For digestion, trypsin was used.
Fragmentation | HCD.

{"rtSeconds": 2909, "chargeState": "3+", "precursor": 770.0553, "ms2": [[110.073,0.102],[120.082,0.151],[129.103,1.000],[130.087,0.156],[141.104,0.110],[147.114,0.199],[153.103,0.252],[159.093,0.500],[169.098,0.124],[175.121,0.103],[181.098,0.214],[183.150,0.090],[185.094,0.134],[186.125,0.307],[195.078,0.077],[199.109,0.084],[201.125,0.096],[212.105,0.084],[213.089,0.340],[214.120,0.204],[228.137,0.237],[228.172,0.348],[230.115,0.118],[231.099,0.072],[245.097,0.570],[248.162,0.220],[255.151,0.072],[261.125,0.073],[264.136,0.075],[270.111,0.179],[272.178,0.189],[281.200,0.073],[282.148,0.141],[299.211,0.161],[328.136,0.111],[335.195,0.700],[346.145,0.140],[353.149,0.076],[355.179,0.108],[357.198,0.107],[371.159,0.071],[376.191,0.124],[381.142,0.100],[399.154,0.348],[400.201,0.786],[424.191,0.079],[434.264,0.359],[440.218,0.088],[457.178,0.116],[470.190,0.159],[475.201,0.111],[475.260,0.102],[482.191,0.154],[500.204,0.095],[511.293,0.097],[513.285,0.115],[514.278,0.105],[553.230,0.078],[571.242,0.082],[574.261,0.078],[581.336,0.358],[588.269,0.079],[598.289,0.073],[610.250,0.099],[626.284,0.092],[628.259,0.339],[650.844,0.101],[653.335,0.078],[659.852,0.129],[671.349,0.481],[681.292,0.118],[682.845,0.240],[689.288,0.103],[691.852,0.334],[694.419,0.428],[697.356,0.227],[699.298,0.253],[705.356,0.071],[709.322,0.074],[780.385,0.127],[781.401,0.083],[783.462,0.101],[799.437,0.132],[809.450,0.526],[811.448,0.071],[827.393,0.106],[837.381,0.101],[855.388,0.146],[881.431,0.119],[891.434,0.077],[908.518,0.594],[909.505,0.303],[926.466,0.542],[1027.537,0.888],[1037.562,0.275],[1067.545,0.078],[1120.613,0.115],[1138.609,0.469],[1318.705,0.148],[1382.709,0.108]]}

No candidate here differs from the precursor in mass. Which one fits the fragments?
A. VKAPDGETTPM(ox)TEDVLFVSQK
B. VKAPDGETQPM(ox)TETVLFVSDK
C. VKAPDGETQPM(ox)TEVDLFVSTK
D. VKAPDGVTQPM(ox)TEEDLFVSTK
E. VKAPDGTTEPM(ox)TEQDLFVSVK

Select C (VKAPDGETQPM(ox)TEVDLFVSTK). Matched b and y fragment ions: 6 for A, 11 for B, 17 for C, 11 for D and 5 for E.

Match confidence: 0.99
Peak labels:
y1: 147.114
y2: 248.162
y3: 335.195
y4: 434.264
y5: 581.336
y6: 694.419
y7: 809.450
y8: 908.518
y9: 1037.562
y10: 1138.609
y12: 1382.709
y12++: 691.852
b2: 228.172
b3: 299.211
b5: 511.293
b7: 697.356
b9: 926.466
y1-H2O: 129.103
y1-NH3: 130.087
y12-CH4SO: 1318.705
y12-CH4SO++: 659.852
y12-H2O++: 682.845
b3-H2O: 281.200
b3-H2O++: 141.104
int PDG: 270.111
int PM(ox)T-H2O: 328.136
int PM(ox)T: 346.145
int DLF: 376.191
int PDGE: 399.154
int VDLF: 475.260
int PDGET: 500.204
int PM(ox)TEV: 574.261
int PDGETQ: 628.259
int PM(ox)TEVD: 689.288
imm. F: 120.082